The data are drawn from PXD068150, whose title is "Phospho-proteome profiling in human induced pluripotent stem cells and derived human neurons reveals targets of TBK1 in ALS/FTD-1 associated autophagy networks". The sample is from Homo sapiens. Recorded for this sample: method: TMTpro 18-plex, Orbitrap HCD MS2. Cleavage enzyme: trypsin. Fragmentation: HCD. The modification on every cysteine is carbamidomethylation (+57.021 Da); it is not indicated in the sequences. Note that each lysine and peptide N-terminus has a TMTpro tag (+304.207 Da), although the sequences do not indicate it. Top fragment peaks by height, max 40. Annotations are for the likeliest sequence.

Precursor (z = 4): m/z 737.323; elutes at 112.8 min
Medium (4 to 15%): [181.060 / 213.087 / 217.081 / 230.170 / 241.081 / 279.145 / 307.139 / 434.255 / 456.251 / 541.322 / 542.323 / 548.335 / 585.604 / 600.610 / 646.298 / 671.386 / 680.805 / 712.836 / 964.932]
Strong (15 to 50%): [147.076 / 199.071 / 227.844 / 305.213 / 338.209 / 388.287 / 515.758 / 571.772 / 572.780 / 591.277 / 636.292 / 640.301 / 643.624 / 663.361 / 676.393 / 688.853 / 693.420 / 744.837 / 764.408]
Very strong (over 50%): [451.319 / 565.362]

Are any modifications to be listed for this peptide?
Yes, the following: oxidation on M8, phosphorylation on S9 and phosphorylation on S12.

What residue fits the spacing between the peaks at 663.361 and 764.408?
The difference is 101.047, which corresponds to threonine (T), residue mass 101.048.

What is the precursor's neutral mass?
Multiplying (m/z − 1.00728) by 4 gives a neutral mass of 2945.263 Da.

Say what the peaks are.
451.319 is y1, 565.362 is y2, 693.420 is y3, 434.255 is b1, 663.361 is b3, 764.408 is b4, 515.758 is b6 2+, 572.780 is b7 2+, 646.298 is b8 2+, 548.335 is y2-NH3, 676.393 is y3-NH3, 680.805 is b9-H3PO4 2+, 305.213 is whole tag

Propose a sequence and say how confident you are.
ETQTHENM(+15.99)S(+79.97)QLS(+79.97)EEEQNK
Conf.: confident

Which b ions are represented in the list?
b1, b3, b4, b6, b7 and b8.